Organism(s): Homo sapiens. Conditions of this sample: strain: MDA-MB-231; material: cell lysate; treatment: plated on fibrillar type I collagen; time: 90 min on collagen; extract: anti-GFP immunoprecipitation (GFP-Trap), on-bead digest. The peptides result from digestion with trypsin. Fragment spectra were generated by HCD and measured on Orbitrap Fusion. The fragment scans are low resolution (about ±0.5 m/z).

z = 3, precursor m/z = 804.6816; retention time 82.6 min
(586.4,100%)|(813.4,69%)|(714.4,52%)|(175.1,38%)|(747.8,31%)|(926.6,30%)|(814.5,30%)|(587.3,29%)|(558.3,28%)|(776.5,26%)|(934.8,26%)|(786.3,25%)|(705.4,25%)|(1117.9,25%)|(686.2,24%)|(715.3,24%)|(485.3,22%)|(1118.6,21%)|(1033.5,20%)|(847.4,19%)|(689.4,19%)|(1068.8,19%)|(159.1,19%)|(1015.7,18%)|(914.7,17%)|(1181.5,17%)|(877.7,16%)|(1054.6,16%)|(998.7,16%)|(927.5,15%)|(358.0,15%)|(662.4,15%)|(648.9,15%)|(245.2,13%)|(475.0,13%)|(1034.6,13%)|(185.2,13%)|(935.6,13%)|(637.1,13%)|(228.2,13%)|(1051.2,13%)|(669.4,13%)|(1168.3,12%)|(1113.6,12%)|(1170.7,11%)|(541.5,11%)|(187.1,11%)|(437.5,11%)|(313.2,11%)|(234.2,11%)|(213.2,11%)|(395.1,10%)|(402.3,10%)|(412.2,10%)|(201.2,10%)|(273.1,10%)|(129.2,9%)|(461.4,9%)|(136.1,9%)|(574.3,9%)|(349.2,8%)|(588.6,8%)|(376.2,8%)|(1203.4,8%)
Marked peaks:
mz,ion
175.1,y1 +R
475.0,y8(2+)
662.4,y12(2+)
813.4,y15(2+) +SES
485.3,b6
786.3,b9 +VSD
689.4,b15(2+)
776.5,b17(2+) +SS
998.7,b21(2+)
Hits:
#1 AAPSGTVSDSESSNSSSDAEELER	90%
Mods: none | Elemental formula: C93H150N28O47 | Intensity explained: 20% | Backbone bonds with an ion: 8 of 23 | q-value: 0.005 | Organism: Homo sapiens | Neutral mass: 2411.023 Da | Order not fixed by the main ion series: A1-T6, V7-D9, S10-S12, S13-S15, D18-E21, L22-E23